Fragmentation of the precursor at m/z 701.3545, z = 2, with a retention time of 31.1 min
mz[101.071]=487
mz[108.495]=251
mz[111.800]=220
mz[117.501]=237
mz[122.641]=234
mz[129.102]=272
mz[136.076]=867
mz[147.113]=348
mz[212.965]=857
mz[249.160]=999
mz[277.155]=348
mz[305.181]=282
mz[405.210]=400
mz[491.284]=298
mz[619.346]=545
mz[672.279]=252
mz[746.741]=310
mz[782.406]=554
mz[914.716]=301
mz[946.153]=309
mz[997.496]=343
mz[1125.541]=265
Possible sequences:
1. YIQSQYGASVSAK 99%
Molecular formula: C62H96N16O21; Precursor mass error: +0.6 ppm; Intensity explained: 67%; Source protein: Dihydropyrimidine dehydrogenase [NADP(+)] (DPYD, Q28007); Protein's organism: Bos taurus; Neutral mass: 1400.694 Da; Order not fixed by the main ion series: Y1-I2, S4-Q5, G7-A8, S9-V10, S11-A12
Peak labels: 101.071 immonium Q, 129.102 y1-H2O, 136.076 immonium Y, 147.113 y1, 249.160 a2, 277.155 b2, 305.181 y3, 405.210 b3, 491.284 y5, 619.346 y7, 782.406 y8, 997.496 y10, 1125.541 y11

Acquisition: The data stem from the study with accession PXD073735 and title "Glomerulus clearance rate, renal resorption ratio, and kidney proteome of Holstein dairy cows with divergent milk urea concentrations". The sample is from Bos taurus. Recorded for this sample: strain: German Holstein; material: kidney cortex and medulla; medium: total mixed ration, 15% crude protein. The proteins underwent trypsin digestion. Acquired on Q Exactive HF.